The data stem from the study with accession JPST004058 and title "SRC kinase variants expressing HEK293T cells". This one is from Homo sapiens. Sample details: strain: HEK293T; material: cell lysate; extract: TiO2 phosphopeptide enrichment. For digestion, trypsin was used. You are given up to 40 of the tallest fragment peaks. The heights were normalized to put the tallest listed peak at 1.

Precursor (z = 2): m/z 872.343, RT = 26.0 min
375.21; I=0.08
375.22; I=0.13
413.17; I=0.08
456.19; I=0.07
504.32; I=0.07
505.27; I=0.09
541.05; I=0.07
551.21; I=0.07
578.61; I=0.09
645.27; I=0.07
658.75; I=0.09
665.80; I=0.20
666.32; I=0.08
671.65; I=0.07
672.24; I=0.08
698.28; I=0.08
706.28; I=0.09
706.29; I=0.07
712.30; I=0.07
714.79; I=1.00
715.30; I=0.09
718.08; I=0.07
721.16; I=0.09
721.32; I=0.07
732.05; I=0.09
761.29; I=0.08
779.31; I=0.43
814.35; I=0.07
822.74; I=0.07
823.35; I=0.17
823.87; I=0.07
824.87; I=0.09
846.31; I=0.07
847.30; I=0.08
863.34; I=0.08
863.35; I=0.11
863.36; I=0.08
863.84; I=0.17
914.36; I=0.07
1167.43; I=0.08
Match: ADEPSSEES(+79.97)DLEIDK
Match confidence: uncertain, 60%
Other possibilities: ADEPSS(+79.97)EESDLEIDK (outside chance, 20%); ADEPS(+79.97)SEESDLEIDK (outside chance, 10%)
Matched peaks under the best match:
m/z 714.79: y12 2+
m/z 779.31: y13 2+
m/z 665.80: y12-H3PO4 2+
m/z 823.35: precursor-H3PO4 2+
m/z 863.84: precursor-NH3 2+
m/z 375.22: y3
m/z 706.28: y12-NH3 2+
m/z 413.17: b4
m/z 863.34: precursor-H2O 2+